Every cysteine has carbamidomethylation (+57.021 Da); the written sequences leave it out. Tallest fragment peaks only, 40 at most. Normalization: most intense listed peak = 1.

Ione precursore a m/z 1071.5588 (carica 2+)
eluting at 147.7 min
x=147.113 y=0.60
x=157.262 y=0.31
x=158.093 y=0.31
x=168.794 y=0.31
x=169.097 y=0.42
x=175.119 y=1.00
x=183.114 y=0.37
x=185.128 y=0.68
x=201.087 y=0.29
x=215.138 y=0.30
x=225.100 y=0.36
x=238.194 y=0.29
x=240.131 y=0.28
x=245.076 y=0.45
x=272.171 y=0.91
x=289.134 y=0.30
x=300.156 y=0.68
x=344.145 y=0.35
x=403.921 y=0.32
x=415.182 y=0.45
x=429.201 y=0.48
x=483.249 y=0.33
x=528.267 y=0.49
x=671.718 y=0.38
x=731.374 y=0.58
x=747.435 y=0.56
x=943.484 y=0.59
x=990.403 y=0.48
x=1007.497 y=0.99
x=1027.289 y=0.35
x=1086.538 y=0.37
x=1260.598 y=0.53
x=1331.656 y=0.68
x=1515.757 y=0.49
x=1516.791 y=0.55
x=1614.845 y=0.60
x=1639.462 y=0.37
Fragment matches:
* 175.12 = y1+ +R
* 747.44 = y7+
* 1331.66 = y13+
* 1614.85 = y16+ +VAL
* 185.13 = b2+ +AL
* 300.16 = b3+ +D
* 429.20 = b4+ +E
* 528.27 = b5+ +V
* 158.09 = y1-NH3+
* 344.15 = DEV internal
Candidate peptides:
1. ALDEVVALASSHSDATLSSLR: 0.99
Modified residues: none
Chemical formula: C90H152N26O34
Precursor error: +3.1 ppm
Explained intensity: 33%
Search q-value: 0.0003
Source protein: Flagellar radial spoke protein 2 (RSP2, Q6UBQ3)
Residues: 464-484
Species: Chlamydomonas reinhardtii
Precursor neutral mass: 2141.103 Da
Peptide ends: one end was not made by the enzyme
Residues whose order the peaks leave open: A1-L2, V6-L8, A9-D14, A15-L20

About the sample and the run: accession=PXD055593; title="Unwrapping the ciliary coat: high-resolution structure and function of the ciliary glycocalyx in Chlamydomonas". Species: Chlamydomonas reinhardtii. Experimental condition: strain: M32; genotype: wild type; material: isolated cilia. Digestion of the proteins employed trypsin. The measurements used Q Exactive HF as the mass spectrometer and HCD for fragmentation.